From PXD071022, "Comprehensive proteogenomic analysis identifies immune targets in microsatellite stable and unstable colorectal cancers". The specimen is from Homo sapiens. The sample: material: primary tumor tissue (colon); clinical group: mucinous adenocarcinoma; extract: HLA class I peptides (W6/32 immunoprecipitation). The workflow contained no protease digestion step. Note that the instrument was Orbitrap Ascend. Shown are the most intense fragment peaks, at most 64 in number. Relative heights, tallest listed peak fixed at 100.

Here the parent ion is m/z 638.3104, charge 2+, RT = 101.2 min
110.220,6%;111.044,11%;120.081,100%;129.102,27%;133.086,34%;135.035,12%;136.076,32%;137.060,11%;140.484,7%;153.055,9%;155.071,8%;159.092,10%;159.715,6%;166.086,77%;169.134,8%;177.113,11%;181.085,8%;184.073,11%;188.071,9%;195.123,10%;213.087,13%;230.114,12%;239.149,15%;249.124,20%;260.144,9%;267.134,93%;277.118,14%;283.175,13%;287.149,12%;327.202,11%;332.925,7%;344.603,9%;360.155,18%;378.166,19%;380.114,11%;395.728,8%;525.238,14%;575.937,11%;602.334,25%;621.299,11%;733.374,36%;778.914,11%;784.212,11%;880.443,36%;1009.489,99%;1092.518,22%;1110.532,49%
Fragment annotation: 120.081: F immonium, 166.086: y1, 230.114: int TQ, 249.124: y2-H2O, 260.144: b2, 267.134: y2, 277.118: int FE, 378.166: y3-H2O, 525.238: y4-H2O, 602.334: b5, 733.374: b6, 880.443: b7, 1009.489: b8, 1092.518: b9-H2O, 1110.532: b9
First choice: KMTQIMFETF
Confidence: 99%
Other candidates: none
Mods: none
Elemental formula: C58H90N12O16S2
Calculated monoisotopic mass: 1274.6039 Da
Precursor error: +1.8 ppm
Intensity explained: 62%
Bond coverage: 6 of 9
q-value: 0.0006
Precursor neutral mass: 1274.606 Da
Residues the ladder does not order: K1-M2, T3-I5